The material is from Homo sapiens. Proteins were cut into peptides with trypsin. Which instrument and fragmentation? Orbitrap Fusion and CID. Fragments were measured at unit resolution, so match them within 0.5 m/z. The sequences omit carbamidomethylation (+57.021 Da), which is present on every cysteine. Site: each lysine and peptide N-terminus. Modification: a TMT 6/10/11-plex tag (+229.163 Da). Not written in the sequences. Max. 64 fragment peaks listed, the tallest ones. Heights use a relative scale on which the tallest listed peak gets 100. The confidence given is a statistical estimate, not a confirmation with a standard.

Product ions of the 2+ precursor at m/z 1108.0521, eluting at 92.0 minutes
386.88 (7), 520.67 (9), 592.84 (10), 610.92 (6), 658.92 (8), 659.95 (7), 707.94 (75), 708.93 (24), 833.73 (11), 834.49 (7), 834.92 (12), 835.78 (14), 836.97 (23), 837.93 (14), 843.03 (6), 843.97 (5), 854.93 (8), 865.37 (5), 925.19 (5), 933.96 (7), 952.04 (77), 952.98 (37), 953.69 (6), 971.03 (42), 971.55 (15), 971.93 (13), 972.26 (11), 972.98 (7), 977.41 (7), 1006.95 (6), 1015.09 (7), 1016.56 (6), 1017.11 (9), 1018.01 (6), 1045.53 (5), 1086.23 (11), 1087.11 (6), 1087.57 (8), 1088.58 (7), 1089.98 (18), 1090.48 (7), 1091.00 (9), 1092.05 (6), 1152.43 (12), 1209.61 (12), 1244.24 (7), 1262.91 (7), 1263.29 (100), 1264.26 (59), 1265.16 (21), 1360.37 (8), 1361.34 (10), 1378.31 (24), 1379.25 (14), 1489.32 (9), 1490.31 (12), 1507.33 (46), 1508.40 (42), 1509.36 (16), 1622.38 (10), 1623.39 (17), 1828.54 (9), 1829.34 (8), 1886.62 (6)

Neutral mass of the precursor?
The neutral mass is 2214.090 Da, from (m/z − 1.00728) × 2.

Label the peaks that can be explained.
386.88: y3, 843.03: y7, 1263.29: y10, 1378.31: y11, 1507.33: y12, 1622.38: y13, 1886.62: y15, 707.94: b4, 836.97: b5, 952.04: b6, 1244.24: b8, 1828.54: b13, 1360.37: y11-H2O, 1361.34: y11-NH3, 1489.32: y12-H2O, 1490.31: y12-NH3, 933.96: b6-H2O, 708.93: b4 isotope, 837.93: b5 isotope, 952.98: b6 isotope, 1264.26: y10 isotope, 1379.25: y11 isotope, 1508.40: y12 isotope, 1829.34: b13 isotope

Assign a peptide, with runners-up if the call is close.
1) VTYDEDYEQLVEDIVR (99%)

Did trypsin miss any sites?
Zero.

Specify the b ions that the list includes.
b4, b5, b6, b8 and b13.